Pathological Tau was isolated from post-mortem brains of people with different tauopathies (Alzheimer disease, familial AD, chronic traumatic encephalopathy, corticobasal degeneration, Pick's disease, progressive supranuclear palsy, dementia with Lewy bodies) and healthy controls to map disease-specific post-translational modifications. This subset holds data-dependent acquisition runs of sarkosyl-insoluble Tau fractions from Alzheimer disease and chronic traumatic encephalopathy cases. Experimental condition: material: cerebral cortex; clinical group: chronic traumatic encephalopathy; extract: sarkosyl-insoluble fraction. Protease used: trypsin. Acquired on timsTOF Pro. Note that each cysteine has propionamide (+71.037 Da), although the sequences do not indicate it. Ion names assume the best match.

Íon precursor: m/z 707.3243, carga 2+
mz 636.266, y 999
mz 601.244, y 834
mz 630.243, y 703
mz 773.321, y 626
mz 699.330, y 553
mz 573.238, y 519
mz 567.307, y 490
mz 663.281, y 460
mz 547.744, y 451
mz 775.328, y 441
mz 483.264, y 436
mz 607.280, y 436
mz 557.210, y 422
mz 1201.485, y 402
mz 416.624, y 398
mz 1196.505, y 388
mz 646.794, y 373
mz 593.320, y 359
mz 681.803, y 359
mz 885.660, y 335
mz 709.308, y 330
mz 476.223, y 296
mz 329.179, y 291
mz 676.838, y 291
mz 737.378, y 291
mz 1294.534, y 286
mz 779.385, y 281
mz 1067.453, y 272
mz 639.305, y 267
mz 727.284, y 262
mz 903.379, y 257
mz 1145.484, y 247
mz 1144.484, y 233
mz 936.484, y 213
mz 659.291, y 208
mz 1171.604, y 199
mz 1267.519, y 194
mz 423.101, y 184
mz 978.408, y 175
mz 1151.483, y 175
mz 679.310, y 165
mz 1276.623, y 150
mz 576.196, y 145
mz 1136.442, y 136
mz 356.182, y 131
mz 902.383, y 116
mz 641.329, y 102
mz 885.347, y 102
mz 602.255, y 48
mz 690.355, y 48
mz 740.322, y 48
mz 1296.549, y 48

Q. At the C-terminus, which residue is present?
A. K, lysine.

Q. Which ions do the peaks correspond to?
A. 329.179 y3-H2O | 601.244 y10^2+ | 636.266 y5 | 641.329 b6 | 773.321 y6 | 1067.453 b9 | 1144.484 y9 | 1145.484 y9 isotope | 1196.505 b10 | 1201.485 y10 | 1267.519 b11 | 1296.549 y11-H2O

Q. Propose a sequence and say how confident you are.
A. VLGDQQHCDEAK (confidence 99%)

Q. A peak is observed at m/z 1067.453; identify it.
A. The identity of the m/z 1067.453 peak is b9: the first 9 residues (VLGDQQHCD), charge 1+.